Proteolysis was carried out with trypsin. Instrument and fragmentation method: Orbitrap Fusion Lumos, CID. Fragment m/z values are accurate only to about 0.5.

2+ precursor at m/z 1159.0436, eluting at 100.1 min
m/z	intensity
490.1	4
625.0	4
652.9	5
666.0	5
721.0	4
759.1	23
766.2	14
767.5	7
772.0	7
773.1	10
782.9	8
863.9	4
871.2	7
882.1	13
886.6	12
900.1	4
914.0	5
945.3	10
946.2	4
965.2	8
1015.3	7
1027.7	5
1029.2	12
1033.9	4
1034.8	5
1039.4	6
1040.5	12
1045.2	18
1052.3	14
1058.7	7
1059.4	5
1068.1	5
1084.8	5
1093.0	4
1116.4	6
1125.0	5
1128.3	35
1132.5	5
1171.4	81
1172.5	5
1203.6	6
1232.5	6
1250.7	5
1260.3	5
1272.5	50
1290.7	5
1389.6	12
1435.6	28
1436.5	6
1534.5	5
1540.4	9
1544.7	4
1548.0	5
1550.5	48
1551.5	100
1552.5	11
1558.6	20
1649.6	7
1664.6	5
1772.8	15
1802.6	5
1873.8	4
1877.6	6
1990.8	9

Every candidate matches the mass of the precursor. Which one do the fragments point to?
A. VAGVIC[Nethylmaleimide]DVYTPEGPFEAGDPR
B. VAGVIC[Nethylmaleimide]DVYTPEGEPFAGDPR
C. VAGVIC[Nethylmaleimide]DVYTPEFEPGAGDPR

VAGVIC[Nethylmaleimide]DVYTPEGEPFAGDPR, choice B.

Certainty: 99%
Assignments: y11+ at 1171.4, y12+ at 1272.5, b10-H2O+ at 1128.3, y13+ at 1435.6, y7+ at 759.1, b14+ at 1558.6, b9+ at 1045.2, b7-NH3+ at 766.2, b8+ at 882.1, y9+ at 945.3, y17+ at 1990.8, b14-H2O+ at 1540.4, y8-NH3+ at 871.2, y15+ at 1649.6, y16+ at 1877.6, y13+ 13C at 1436.5, y14+ at 1534.5, y11+ 13C at 1172.5, b16+ at 1802.6, b17+ at 1873.8, y9+ 13C at 946.2